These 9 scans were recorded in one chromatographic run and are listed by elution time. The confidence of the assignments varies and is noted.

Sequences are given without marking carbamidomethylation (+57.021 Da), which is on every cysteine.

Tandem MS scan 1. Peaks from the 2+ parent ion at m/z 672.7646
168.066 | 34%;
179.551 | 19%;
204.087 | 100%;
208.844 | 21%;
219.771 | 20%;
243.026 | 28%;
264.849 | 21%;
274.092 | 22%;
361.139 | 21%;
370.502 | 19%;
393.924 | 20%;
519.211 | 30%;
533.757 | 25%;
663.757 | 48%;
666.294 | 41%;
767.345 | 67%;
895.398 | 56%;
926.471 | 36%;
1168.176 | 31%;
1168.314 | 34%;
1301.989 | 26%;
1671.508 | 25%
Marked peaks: y6+ 666.29, y7+ 767.35, y8+ 895.40, y9-H2O++ 519.21, precursor-H2O++ 663.76
Peptide call: DSSCQTSDSTEK - 0.90
PTMs: only the fixed ones
Error: -0.0 ppm

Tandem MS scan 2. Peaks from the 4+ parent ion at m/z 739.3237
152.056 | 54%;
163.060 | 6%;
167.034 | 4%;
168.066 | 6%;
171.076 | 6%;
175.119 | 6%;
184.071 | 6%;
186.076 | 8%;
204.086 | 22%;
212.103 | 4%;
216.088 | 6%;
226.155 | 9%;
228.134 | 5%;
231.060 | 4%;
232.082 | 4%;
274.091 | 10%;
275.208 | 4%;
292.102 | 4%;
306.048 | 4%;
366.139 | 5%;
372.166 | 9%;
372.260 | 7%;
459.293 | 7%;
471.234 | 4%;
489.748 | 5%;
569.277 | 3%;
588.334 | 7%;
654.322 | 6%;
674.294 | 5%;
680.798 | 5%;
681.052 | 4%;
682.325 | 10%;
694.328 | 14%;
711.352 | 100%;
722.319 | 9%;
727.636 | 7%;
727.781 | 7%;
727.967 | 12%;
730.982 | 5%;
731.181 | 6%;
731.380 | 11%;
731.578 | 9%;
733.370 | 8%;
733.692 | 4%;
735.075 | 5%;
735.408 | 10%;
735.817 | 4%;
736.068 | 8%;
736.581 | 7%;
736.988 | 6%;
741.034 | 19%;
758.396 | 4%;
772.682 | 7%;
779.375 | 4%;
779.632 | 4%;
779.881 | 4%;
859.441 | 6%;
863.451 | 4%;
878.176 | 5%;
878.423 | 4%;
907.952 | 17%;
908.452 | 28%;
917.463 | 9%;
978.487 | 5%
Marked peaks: y2+ 275.21, y3+ 372.26, y4+ 459.29, y5+ 588.33, y6+ 735.41, y8+ 978.49, y8++ 489.75, y24++++ 680.80, b3+ 372.17, b4+ 471.23, y24++++ iso1 681.05
Peptide call: FSHVDSPNSECKGEDATDDQFESPKK - 0.90
PTMs: only the fixed ones
Error: -0.5 ppm

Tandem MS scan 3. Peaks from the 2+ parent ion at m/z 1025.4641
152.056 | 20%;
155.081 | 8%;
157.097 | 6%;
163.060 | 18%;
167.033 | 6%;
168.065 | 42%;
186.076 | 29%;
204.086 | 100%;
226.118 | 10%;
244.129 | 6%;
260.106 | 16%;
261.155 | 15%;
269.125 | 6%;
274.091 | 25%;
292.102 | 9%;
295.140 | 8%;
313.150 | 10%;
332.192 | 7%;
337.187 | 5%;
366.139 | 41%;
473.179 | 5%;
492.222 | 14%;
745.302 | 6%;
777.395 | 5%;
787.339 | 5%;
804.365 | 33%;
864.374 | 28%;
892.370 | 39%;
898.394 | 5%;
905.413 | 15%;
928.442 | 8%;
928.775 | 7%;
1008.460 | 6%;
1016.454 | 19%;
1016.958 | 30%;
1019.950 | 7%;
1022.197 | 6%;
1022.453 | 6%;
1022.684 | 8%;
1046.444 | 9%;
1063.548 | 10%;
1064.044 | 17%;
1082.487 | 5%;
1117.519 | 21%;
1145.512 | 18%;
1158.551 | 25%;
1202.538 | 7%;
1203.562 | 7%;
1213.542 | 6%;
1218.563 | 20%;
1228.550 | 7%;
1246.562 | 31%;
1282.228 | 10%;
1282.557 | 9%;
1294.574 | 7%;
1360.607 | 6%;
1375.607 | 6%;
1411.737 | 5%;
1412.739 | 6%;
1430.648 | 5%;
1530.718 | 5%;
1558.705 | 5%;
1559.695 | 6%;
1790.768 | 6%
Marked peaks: y2+ 261.16, y3+ 332.19, y4+ 492.22, y7+ 804.37, y8+ 905.41, y11+ 1158.55, b6+ 745.30, b7+ 892.37, b9+ 1046.44, b10+ 1145.51, b11+ 1246.56, b13+ 1430.65, b14+ 1558.71, y2-NH3+ 244.13, y7-NH3+ 787.34, b2-NH3+ 269.13, b11-H2O+ 1228.55, a7+ 864.37, a10+ 1117.52, a11+ 1218.56, a14+ 1530.72, precursor-H2O++ 1016.45, precursor-NH3++ 1016.96, internal PSQ-H2O 295.14, internal PSQ 313.15, internal PSQC 473.18, b14+ iso1 1559.70
Peptide call: ERQNCGFPGVTPSQCANK - 0.99
PTMs: only the fixed ones
Error: -1.0 ppm

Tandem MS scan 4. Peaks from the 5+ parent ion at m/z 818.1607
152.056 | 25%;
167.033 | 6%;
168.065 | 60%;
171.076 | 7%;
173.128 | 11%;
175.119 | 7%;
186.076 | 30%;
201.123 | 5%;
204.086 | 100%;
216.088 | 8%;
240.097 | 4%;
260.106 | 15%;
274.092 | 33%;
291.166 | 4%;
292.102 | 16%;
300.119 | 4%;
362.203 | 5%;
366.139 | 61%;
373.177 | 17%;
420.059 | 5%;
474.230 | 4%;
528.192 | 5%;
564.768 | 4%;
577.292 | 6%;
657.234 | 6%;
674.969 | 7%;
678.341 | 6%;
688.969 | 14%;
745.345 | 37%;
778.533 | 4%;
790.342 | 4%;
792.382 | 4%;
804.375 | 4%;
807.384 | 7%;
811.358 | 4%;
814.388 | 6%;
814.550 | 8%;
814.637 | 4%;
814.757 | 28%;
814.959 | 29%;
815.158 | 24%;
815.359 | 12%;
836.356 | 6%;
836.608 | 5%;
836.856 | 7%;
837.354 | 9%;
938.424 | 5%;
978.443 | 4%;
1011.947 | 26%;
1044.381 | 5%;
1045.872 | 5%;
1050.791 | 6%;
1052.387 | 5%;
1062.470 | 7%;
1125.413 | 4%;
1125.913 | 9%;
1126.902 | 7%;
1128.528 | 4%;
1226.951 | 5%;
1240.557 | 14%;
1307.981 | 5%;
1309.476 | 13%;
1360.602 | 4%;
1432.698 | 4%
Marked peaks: y3+ 291.17, y4+ 362.20, y6+ 577.29, y7+ 678.34, y8+ 807.38, y9+ 938.42, y19++ 1011.95, y19+++ 674.97, y20++ 1062.47, b2+ 260.11, b13++ 790.34, precursor-NH3^5 814.76, precursor-NH3^5 iso1 814.96, precursor-NH3^5 iso2 815.16, precursor-NH3^5 iso3 815.36
Peptide call: MQVDQEEPHVEEQQQQTPAENKAESEEMETSQAGSK - 0.90
PTMs: none
Error: -0.8 ppm

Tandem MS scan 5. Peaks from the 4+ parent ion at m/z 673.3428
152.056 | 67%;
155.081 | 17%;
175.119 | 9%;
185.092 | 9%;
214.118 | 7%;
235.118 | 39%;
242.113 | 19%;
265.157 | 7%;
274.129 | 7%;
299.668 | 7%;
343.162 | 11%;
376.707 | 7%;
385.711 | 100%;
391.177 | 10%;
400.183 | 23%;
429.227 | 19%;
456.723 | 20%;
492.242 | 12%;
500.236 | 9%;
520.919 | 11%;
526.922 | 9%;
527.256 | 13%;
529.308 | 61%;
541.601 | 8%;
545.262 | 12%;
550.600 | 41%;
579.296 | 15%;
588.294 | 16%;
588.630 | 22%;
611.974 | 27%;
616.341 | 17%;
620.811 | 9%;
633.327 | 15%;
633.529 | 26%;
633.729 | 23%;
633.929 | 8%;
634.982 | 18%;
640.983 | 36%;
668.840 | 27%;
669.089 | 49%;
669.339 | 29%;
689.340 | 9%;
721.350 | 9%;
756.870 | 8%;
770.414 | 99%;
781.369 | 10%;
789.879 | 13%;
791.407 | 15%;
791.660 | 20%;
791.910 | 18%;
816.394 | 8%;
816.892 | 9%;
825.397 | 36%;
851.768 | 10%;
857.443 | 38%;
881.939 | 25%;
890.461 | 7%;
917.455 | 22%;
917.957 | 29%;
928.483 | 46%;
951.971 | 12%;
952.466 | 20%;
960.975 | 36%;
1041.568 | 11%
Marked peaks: y1+ 175.12, y5+ 529.31, y5++ 265.16, y6+ 616.34, y8+ 770.41, y8++ 385.71, y9+ 857.44, y9++ 429.23, y10+ 928.48, y11+ 1041.57, y27+++ 851.77, b2+ 235.12, b5+ 500.24, b7++ 343.16, b8++ 400.18, b9++ 456.72, b10++ 492.24, b13++ 620.81, b14++ 689.34, b16++ 789.88, b16+++ 526.92, b17++ 825.40, b17+++ 550.60, b18++ 881.94, b18+++ 588.29, b19++ 917.46, b19+++ 611.97, b20++ 960.98, b20+++ 640.98, b23+++ 721.35, y6-H2O++ 299.67, y8-H2O++ 376.71, b3-H2O+ 274.13, b8-H2O++ 391.18, b16-NH3++ 781.37, b17-H2O++ 816.39, b20-H2O++ 951.97, b20-NH3++ 952.47, precursor-H2O++++ 668.84, precursor-NH3++++ 669.09, internal PG 155.08, internal SP 185.09, internal SPG 242.11, b16+++ iso1 527.26, b18+++ iso1 588.63, precursor-NH3++++ iso1 669.34, b17-H2O++ iso1 816.89, b19++ iso1 917.96
Peptide call: HPGAHQGNLASGLHSNAIASPGSPSLGR - 0.99
PTMs: none
Error: -0.5 ppm

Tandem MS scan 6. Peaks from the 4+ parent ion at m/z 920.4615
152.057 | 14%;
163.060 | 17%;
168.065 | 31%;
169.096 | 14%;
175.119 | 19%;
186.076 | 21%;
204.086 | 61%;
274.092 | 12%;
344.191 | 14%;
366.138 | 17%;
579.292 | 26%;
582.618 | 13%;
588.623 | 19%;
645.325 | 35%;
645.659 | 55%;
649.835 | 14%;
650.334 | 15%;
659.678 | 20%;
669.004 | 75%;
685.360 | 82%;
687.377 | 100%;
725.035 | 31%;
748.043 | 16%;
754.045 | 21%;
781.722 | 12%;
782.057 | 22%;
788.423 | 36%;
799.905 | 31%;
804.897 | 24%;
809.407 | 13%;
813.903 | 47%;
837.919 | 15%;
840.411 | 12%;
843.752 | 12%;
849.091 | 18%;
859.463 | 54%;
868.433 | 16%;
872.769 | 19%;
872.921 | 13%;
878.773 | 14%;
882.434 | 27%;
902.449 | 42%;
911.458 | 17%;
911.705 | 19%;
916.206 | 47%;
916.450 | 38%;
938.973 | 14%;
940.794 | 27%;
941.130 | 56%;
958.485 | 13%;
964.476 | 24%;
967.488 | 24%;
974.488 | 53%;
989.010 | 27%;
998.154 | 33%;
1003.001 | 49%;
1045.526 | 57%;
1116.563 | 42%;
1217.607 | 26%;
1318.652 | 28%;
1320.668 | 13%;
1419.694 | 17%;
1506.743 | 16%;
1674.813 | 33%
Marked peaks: y1+ 175.12, y7+ 687.38, y7++ 344.19, y8+ 788.42, y9+ 859.46, y10+ 974.49, y11+ 1045.53, y12+ 1116.56, y13+ 1217.61, y14+ 1318.65, y15+ 1419.69, y16+ 1506.74, y18+ 1674.81, y18++ 837.92, y21++ 958.49, b6+ 685.36, b12++ 649.84, b16++ 813.90, b17++ 882.43, b17+++ 588.62, b18++ 938.97, b19++ 967.49, b19+++ 645.33, b20++ 1003.00, b20+++ 669.00, b22+++ 725.04, b23+++ 754.05, b27+++ 878.77, b28+++ 902.45, b29+++ 940.79, b30+++ 964.48, b31+++ 998.15, b8-NH3+ 911.46, b16-H2O++ 804.90, precursor-NH3++++ 916.21, internal PA 169.10, b19+++ iso1 645.66, b12++ iso1 650.33, precursor-NH3++++ iso1 916.45, b29+++ iso1 941.13
Peptide call: RNVLSDSRPAMAPGSSHLGAPASTTTAADATPSGSLAR - 0.90
PTMs: none
Error: -0.3 ppm

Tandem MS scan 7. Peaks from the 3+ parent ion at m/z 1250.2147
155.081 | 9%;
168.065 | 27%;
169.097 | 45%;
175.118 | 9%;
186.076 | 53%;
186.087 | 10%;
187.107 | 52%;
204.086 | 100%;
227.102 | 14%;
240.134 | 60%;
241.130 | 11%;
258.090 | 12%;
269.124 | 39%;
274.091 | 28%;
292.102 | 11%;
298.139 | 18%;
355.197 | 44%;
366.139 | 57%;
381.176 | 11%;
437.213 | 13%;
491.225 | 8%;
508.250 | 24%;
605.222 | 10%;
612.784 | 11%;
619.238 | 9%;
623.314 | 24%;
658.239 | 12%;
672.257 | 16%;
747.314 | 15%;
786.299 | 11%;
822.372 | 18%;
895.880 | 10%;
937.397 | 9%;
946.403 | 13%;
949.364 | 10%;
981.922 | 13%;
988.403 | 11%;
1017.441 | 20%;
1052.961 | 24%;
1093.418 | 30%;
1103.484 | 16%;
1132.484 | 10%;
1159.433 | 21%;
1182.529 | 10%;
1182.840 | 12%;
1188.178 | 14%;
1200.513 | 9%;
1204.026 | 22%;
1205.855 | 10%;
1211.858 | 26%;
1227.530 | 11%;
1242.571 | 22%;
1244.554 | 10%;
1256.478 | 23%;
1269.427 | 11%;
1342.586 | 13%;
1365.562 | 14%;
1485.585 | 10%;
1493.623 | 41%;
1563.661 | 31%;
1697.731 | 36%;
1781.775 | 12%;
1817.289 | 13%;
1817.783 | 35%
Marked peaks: y2+ 187.11, y4+ 355.20, y7+ 623.31, y14+ 1342.59, y37++ 1817.78, b2+ 186.09, b7+ 672.26, b13+ 1365.56, b14+ 1493.62, b14++ 747.31, b17++ 895.88, b18++ 946.40, b19++ 981.92, b20++ 1017.44, b21++ 1052.96, b22++ 1103.48, b24++ 1204.03, b31++ 1563.66, b34++ 1697.73, b36++ 1781.78, b37++ 1817.29, y2-H2O+ 169.10, y3-H2O+ 240.13, y13-H2O+ 1227.53, b18-H2O++ 937.40, internal PGN 269.12, internal PEA 298.14, internal PGNPA 437.21, internal PGNPAA 508.25, internal PSSMTD 619.24
Peptide call: NAGNAEDPHTETQQPEATAAATSNPSSMTDTPGNPAAP - 0.90
PTMs: none
Error: +0.9 ppm

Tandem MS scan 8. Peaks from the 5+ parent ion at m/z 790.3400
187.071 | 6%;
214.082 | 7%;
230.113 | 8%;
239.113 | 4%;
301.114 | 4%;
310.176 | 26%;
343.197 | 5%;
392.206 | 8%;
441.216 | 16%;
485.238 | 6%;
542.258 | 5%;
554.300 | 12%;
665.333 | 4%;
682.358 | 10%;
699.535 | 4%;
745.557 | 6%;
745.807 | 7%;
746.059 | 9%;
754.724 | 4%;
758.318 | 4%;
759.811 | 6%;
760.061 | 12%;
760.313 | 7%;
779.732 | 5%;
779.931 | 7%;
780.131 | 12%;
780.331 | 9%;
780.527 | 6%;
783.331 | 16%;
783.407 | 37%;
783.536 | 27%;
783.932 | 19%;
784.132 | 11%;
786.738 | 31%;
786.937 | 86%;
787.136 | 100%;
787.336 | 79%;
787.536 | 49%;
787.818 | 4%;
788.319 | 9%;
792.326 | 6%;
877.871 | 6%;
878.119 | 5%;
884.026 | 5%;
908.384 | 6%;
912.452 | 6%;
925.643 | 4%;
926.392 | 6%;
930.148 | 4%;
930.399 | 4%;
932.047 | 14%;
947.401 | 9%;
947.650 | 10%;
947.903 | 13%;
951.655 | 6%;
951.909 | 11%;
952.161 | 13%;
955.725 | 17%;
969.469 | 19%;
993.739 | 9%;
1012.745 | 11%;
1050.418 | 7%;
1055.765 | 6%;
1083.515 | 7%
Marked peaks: y2+ 310.18, y3+ 441.22, y4+ 554.30, y5+ 682.36, y6+ 783.41, y6++ 392.21, y7+ 912.45, y8+ 969.47, y8++ 485.24, y9+ 1083.52, y9++ 542.26, b24+++ 932.05, b25+++ 955.73, b26+++ 993.74, b27+++ 1012.75, b28+++ 1055.77, y5-NH3+ 665.33, b3-H2O+ 214.08, b4-H2O+ 301.11, precursor-H2O^5 786.74, precursor-NH3^5 786.94, internal TQL 343.20, precursor-NH3^5 iso1 787.14, precursor-NH3^5 iso2 787.34, precursor-NH3^5 iso3 787.54
Peptide call: GSSSCNVRPACTDKDYFYTHTACDANGETQLMYK - 0.90
PTMs: only the fixed ones
Error: -0.5 ppm

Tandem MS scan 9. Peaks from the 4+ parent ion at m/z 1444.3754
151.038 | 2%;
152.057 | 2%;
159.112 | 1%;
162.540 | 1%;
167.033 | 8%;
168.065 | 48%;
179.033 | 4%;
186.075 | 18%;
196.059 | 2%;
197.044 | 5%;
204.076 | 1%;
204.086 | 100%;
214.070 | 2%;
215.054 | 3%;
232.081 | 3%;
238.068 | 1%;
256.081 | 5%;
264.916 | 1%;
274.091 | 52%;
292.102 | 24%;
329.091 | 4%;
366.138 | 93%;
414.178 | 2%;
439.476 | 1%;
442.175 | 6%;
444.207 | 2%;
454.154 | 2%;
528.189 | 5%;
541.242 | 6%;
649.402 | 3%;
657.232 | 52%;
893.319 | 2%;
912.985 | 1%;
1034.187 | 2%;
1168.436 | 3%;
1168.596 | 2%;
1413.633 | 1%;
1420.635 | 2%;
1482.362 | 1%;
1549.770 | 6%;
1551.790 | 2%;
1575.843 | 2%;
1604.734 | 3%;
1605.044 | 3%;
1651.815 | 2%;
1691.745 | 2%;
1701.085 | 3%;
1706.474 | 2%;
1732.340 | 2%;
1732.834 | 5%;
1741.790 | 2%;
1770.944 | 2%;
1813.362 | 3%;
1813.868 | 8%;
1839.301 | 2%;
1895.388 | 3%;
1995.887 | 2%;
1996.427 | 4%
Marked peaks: nothing assigned
Peptide call: no confident match

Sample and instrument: The enzyme used for digestion was trypsin. Tandem mass spectra were obtained by HCD.